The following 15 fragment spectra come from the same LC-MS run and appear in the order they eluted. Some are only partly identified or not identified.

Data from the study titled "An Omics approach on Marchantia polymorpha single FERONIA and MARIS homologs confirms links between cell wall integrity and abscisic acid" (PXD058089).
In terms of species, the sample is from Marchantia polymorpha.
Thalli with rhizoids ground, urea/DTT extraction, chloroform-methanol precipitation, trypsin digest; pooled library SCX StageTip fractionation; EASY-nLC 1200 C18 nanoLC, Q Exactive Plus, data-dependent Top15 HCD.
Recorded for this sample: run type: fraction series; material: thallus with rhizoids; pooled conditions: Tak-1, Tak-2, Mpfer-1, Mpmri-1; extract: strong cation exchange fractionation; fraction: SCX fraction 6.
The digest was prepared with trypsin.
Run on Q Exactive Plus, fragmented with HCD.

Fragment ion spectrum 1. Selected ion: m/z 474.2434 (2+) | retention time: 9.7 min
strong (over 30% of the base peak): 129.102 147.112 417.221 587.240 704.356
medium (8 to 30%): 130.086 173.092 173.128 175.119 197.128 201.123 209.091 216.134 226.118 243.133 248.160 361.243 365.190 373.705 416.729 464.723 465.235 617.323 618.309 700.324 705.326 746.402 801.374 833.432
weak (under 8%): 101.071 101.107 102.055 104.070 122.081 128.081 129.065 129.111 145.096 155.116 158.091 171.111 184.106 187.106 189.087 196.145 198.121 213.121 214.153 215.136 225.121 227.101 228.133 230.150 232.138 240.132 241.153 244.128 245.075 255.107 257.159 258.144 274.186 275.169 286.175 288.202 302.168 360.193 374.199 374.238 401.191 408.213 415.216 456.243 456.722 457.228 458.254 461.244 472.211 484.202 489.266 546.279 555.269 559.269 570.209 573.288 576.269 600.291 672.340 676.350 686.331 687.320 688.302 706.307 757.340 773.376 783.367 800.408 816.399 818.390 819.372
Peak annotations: 147.112 = y1, 248.160 = y2, 361.243 = y3, 676.350 = y6, 416.729 = y7(2+), 472.211 = b4, 587.240 = b5, 700.324 = b6, 801.374 = b7, 401.191 = b7(2+), 129.102 = y1-H2O, 130.086 = y1-NH3, 230.150 = y2-H2O, 408.213 = y7-NH3(2+), 255.107 = b2-NH3, 570.209 = b5-NH3, 783.367 = b7-H2O, 773.376 = a7, 465.235 = parent-H2O(2+), 101.107 = imm. K, 102.055 = imm. E
Candidates, best first:
* DREADITK | 0.85
* anything else | 0.15

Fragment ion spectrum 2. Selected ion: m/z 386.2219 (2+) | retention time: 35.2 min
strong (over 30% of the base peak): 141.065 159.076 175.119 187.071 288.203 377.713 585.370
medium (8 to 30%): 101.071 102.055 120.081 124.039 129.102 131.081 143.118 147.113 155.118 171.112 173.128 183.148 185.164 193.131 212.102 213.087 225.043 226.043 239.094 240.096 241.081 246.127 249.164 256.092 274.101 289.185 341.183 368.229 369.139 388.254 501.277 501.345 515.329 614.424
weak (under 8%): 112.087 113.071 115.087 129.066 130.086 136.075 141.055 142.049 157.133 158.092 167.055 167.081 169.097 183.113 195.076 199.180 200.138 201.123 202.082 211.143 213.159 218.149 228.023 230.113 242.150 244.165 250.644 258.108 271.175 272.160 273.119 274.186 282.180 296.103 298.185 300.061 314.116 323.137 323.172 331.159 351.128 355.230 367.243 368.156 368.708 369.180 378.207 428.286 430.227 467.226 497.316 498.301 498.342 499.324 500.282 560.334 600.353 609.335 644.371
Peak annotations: no assignments
Candidates, best first: not identified

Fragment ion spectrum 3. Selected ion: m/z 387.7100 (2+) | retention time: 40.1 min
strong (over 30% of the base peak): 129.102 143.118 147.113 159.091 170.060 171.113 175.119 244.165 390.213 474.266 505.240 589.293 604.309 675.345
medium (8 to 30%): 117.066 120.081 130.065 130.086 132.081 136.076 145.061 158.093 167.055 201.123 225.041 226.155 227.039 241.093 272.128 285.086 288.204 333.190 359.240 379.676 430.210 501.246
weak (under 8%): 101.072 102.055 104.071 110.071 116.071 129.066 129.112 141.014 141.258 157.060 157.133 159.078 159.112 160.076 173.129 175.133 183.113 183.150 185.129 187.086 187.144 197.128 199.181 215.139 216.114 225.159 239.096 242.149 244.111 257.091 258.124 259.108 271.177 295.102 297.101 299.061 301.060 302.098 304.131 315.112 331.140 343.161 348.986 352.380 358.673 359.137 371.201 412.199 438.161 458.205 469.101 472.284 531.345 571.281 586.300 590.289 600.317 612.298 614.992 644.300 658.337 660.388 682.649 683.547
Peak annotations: 147.113 = y1, 333.190 = y2, 390.213 = y3, 505.240 = y4, 604.309 = y5, 675.345 = y6, 171.113 = b2, 129.102 = y1-H2O, 130.086 = y1-NH3, 586.300 = y5-H2O, 143.118 = a2, 343.161 = internal AVDG, 359.137 = internal DGW, 458.205 = internal VDGW, 159.091 = imm. W
Candidates, best first:
* VAVDGWK | 0.98

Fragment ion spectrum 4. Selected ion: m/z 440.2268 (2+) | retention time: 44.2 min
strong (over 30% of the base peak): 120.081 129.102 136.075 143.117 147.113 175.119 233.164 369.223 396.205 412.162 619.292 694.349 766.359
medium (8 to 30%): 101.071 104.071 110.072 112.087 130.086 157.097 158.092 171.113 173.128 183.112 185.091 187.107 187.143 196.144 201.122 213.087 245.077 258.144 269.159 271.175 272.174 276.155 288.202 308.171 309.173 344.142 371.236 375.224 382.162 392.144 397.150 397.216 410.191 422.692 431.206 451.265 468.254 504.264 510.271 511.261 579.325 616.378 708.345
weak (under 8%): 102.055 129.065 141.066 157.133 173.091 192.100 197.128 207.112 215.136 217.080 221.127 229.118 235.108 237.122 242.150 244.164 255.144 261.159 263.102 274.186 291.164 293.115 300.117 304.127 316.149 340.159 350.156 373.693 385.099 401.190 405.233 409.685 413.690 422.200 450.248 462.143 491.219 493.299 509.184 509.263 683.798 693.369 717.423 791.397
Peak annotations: 147.113 = y1, 276.155 = y2, 375.224 = y3, 504.264 = y4, 619.292 = y5, 766.359 = y6, 261.159 = b2, 129.102 = y1-H2O, 130.086 = y1-NH3, 258.144 = y2-H2O, 233.164 = a2, 344.142 = internal DEV, 392.144 = internal FDE, 102.055 = imm. E, 120.081 = imm. F
Candidates, best first:
* LFDEVEK | 0.95

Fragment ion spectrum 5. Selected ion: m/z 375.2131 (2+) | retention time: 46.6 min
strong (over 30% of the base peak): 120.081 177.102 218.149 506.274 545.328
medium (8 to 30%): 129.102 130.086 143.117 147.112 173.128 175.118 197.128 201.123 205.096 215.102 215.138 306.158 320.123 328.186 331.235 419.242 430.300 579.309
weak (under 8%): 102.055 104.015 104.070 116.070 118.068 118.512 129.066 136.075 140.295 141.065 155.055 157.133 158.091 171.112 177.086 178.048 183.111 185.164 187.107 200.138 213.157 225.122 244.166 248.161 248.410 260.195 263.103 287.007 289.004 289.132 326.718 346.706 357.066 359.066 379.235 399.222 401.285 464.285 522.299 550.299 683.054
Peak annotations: 147.112 = y1, 218.149 = y2, 331.235 = y3, 430.300 = y4, 545.328 = y5, 346.706 = y6(2+), 205.096 = b2, 320.123 = b3, 129.102 = y1-H2O, 130.086 = y1-NH3, 200.138 = y2-H2O, 201.123 = y2-NH3, 177.102 = a2, 187.107 = internal DV-CO, 215.102 = internal DV, 263.103 = internal FD, 328.186 = internal DVI, 399.222 = internal DVIA, 120.081 = imm. F
Candidates, best first:
* GFDVIAK | 0.95

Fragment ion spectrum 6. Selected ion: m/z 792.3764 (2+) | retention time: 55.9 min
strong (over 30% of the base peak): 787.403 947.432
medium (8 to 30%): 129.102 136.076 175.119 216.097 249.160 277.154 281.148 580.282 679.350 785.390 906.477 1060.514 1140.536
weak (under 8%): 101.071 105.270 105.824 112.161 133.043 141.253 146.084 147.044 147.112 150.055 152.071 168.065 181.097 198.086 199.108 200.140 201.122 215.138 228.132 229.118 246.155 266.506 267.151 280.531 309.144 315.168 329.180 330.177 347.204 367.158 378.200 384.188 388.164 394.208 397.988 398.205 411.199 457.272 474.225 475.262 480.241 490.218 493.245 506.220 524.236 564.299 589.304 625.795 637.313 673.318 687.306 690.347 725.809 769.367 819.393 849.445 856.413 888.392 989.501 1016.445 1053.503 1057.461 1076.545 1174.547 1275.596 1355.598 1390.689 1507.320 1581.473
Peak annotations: 175.119 = y1, 493.245 = y4, 580.282 = y5, 679.350 = y6, 849.445 = y8, 906.477 = y9, 1053.503 = y10, 1140.536 = y11, 229.118 = b2, 1076.545 = y11-CH4SO, 625.795 = y12-H2O(2+), 888.392 = b9-NH3, 201.122 = a2, 101.071 = imm. Q
Candidates, best first:
* LDSQSM(+15.99)GGIVSNGFR | 0.90

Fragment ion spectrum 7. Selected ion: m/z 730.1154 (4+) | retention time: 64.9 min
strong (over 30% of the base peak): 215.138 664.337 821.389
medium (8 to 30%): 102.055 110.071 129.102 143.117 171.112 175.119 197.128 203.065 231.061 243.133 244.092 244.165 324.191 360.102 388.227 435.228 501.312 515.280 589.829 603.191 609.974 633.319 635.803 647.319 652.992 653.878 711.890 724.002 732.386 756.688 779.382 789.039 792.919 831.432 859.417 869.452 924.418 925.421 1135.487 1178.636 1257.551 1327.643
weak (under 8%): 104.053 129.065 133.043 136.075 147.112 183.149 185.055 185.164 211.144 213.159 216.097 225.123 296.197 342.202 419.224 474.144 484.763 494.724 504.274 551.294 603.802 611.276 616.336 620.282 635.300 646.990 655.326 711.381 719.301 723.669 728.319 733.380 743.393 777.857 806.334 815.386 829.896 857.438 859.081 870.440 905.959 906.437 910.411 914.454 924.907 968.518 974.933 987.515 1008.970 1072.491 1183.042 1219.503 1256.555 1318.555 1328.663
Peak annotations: no assignments
Candidates, best first: no peptide assigned
Some peaks fit a peptide that may have been co-isolated: DDENEYDKPIVHVESIER, charge 3, m/z 729.68; its peaks: 175.119 = y1, 231.061 = b2, 360.102 = b3, 474.144 = b4, 504.274 = y4, 603.191 = b5, 633.319 = y5, 732.386 = y6, 869.452 = y7, 968.518 = y8

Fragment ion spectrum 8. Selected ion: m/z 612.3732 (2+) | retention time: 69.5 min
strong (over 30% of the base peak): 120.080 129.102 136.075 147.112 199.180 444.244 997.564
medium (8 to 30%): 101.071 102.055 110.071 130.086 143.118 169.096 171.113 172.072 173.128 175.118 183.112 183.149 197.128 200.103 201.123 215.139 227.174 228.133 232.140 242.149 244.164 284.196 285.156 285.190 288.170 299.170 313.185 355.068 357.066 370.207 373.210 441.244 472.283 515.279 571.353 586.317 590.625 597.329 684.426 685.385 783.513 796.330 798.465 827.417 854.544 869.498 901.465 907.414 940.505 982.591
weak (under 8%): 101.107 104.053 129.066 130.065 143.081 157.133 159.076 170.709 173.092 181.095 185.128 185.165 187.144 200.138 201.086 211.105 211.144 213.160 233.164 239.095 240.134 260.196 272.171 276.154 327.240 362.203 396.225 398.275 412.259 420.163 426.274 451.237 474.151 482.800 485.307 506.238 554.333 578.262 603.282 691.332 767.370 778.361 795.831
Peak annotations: 147.112 = y1, 276.154 = y2, 444.244 = y4, 515.279 = y5, 586.317 = y6, 685.385 = y7, 798.465 = y8, 869.498 = y9, 997.564 = y11, 227.174 = b2, 284.196 = b3, 426.274 = b5, 129.102 = y1-H2O, 130.086 = y1-NH3, 199.180 = a2, 398.275 = a5, 200.103 = internal GAA, 240.134 = internal AAP, 242.149 = internal IGA, 313.185 = internal IGAA, 101.107 = imm. K, 102.055 = imm. E
Candidates, best first:
* IIGAALVAAPAEK | 0.99
Probable co-eluting peptide: GNLITEPDIPR, charge 2, m/z 612.83; its peaks: 172.072 = b2, 175.118 = y1, 272.171 = y2, 285.156 = b3, 597.329 = y5, 827.417 = y7, 940.505 = y8

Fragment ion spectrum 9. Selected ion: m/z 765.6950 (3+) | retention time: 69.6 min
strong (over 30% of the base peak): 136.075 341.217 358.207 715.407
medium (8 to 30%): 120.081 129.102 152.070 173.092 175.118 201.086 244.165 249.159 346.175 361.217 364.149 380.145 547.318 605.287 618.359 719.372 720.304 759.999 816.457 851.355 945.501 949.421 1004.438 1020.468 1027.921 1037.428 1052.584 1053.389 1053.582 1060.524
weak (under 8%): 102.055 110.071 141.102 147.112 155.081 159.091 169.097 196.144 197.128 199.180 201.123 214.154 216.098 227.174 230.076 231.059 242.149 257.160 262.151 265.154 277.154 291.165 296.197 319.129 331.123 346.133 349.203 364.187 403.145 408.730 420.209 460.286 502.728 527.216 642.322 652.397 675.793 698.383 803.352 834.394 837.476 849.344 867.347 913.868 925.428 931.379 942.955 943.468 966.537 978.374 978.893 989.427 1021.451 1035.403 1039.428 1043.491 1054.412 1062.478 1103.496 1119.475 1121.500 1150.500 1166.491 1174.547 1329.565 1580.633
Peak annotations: no assignments
Candidates, best first: unassigned
Some peaks fit a peptide that may have been co-isolated: KQDSFLNDATNDETPASVVSR, charge 3, m/z 765.37; its peaks: 175.118 = y1, 257.160 = b2, 262.151 = y2, 361.217 = y3, 460.286 = y4, 547.318 = y5, 618.359 = y6, 715.407 = y7, 719.372 = b6, 816.457 = y8, 945.501 = y9, 1060.524 = y10

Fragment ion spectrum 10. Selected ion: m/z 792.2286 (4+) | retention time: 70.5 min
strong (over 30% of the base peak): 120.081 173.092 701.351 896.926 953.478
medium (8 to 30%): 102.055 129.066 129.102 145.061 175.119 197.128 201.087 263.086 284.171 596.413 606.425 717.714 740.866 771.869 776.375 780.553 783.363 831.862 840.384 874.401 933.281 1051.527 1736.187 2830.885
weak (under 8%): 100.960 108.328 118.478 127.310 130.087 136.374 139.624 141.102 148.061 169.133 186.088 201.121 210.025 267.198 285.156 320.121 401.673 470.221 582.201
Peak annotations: no assignments
Candidates, best first: no confident match

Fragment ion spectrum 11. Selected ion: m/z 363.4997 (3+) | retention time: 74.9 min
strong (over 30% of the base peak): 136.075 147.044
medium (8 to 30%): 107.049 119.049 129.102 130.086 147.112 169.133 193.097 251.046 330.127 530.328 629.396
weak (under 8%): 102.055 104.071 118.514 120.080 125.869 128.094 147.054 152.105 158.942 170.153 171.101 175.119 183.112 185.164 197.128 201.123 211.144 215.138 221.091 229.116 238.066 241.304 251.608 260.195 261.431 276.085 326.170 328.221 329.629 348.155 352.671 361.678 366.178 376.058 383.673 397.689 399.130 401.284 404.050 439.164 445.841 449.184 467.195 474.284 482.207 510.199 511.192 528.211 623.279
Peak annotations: no assignments
Candidates, best first: unknown

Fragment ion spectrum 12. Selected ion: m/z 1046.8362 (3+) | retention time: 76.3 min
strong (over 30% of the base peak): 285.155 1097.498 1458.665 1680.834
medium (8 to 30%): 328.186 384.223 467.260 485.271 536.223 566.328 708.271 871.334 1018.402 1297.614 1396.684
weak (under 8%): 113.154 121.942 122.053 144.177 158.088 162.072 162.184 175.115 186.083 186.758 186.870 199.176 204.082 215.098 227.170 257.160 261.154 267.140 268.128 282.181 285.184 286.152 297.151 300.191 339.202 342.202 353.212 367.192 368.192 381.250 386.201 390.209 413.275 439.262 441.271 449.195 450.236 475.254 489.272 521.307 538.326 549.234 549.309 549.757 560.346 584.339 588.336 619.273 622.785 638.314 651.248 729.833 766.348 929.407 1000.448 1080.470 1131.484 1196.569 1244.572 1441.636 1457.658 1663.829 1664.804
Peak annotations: no assignments
Candidates, best first: no reliable match

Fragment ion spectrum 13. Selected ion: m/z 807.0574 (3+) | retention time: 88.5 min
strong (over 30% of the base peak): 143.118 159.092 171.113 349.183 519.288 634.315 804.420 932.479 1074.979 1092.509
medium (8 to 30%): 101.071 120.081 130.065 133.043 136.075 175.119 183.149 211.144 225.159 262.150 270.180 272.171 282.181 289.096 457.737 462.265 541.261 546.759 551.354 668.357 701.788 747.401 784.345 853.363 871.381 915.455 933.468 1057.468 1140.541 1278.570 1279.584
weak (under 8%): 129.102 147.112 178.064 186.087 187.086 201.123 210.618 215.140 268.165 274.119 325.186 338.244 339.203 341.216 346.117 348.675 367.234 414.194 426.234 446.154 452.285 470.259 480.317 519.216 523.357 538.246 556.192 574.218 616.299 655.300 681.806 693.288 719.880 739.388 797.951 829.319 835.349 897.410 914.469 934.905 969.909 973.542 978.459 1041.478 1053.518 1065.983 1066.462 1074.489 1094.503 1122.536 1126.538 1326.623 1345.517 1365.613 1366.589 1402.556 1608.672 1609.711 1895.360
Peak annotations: no assignments
Candidates, best first: unidentified

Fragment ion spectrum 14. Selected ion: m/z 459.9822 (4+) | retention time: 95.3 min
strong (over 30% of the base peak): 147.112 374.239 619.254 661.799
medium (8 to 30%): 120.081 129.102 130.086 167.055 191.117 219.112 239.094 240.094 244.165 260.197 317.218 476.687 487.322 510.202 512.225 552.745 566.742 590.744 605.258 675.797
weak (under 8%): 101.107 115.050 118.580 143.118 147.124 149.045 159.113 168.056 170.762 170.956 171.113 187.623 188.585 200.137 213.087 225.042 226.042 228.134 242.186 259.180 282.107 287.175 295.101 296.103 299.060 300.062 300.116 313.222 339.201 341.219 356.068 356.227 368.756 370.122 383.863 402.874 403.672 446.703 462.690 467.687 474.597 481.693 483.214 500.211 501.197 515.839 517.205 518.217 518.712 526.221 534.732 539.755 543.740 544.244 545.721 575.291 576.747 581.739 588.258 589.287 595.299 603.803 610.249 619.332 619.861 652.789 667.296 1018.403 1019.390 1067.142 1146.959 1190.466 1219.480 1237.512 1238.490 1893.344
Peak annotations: 147.112 = y1, 260.197 = y2, 374.239 = y3, 187.623 = y3(2+), 487.322 = y4, 244.165 = y4(2+), 605.258 = b6, 675.797 = b12(2+), 129.102 = y1-H2O, 130.086 = y1-NH3, 242.186 = y2-H2O, 356.227 = y3-H2O, 500.211 = b5-H2O, 341.219 = internal LNI, 101.107 = imm. K
Candidates, best first:
* GMESLSKNSTWELNIK | 0.75
* anything else | 0.25

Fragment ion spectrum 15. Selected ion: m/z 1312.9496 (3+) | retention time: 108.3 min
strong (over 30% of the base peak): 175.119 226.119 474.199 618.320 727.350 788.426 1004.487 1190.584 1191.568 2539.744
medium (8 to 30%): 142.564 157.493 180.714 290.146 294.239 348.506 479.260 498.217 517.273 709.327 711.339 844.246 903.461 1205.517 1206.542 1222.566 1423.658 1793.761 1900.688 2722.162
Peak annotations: no assignments
Candidates, best first: no confident match